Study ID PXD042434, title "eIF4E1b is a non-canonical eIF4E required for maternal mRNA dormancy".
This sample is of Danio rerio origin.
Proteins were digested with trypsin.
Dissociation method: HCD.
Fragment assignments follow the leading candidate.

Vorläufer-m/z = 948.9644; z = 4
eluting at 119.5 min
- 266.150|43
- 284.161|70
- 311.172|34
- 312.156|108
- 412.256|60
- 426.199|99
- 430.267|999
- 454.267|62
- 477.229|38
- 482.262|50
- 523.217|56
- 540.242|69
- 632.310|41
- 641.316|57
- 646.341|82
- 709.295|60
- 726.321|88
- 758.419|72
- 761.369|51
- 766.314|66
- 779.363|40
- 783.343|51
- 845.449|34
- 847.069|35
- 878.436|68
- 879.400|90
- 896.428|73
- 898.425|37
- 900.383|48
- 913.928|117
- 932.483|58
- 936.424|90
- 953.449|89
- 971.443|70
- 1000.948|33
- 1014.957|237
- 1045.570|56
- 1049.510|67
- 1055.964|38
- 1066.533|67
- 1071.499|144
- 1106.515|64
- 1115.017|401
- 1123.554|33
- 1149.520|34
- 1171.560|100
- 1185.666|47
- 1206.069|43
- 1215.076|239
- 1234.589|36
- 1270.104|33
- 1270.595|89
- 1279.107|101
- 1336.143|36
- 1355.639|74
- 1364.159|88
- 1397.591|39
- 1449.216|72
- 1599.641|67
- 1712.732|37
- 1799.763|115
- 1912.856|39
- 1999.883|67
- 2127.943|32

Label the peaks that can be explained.
| m/z | ion |
|---|---|
| 430.267 | y4 |
| 1115.017 | y19^2 |
| 1215.076 | y21^2 |
| 1014.957 | y17^2 |
| 1071.499 | y18^2 |
| 913.928 | y15^2 |
| 312.156 | int PDV |
| 1279.107 | y22^2 |
| 1171.560 | y20^2 |
| 426.199 | int PDVN |
| 879.400 | b8-17 |
| 936.424 | b9-17 |
| 1270.595 | y22-17^2 |
| 953.449 | b9 |
| 1364.159 | y24^2 |
| 726.321 | int PDVNNW |
| 646.341 | y6 |
| 896.428 | b8 |
| 1449.216 | y26^2 |
| 284.161 | int PSV |
| 971.443 | y16^2 |
| 540.242 | int PDVNN |
| 1066.533 | b10 |
| 1049.510 | b10-17 |
| 454.267 | a5 |
| 412.256 | y4-18 |
| 761.369 | y7 |
| 482.262 | b5 |
| 1206.069 | y21-18^2 |
| 266.150 | int PSV-18 |
| 898.425 | y8 |
| 1123.554 | b11 |
| 1270.104 | y22-18^2 |

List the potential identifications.
GLPDVNNWGLGLQSLSLSDWERPWSSHDTDPSVK, probability 99%

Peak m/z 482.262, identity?
m/z 482.262, ion b5, the first 5 residues (GLPDV), charge 1+.

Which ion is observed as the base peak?
The peak at m/z 430.267 is assigned to y4, which represents the last 4 residues (PSVK), charge 1+.

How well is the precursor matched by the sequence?
Theoretical m/z 948.9618; mass error +2.8 ppm.